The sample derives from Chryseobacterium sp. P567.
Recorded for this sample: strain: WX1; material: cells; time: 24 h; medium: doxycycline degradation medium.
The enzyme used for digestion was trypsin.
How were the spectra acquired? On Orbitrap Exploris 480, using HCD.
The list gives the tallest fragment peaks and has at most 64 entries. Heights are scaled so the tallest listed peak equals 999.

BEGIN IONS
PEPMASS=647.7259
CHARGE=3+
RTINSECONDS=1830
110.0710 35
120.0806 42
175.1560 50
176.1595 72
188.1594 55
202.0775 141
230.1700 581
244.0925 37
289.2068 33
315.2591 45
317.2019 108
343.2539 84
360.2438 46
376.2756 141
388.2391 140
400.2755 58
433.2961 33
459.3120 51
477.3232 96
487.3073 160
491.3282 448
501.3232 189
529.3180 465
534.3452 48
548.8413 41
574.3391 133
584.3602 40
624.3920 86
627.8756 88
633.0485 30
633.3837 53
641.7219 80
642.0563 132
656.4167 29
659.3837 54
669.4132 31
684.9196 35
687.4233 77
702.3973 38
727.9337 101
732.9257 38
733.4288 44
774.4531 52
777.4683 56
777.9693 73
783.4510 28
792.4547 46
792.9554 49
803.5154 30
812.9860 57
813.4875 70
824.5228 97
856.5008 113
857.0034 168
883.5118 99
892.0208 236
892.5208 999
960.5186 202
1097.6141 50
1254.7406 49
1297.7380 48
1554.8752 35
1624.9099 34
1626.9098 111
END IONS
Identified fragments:
immonium F	120.0806
tag ion	230.1700
a1	289.2068
b1	317.2019
a2	360.2438
y1	376.2756
b2	388.2391
a3	459.3120
y2	477.3232
b3	487.3073
y4(2+)	491.3282
y5(2+)	548.8413
b4	574.3391
y6(2+)	584.3602
y3	624.3920
y7(2+)	627.8756
parent-H2O(3+)	641.7219
parent-H2O(3+)+i	642.0563
b5-H2O	669.4132
b5	687.4233
y9(2+)	727.9337
b10(2+)	732.9257
b10(2+)+i	733.4288
b6	774.4531
y10(2+)	777.4683
y10(2+)+i	777.9693
b11(2+)	783.4510
y11(2+)	812.9860
y11(2+)+i	813.4875
b8	960.5186
y7	1254.7406
Assignment: (tmt)-SAVSISADK(tmt)FTK(tmt) - very high, 99%
Calculated mass: 1940.1551 Da | Mass error: +0.4 ppm | Backbone bonds with an ion: 11 of 11 | Residues the ladder does not order: none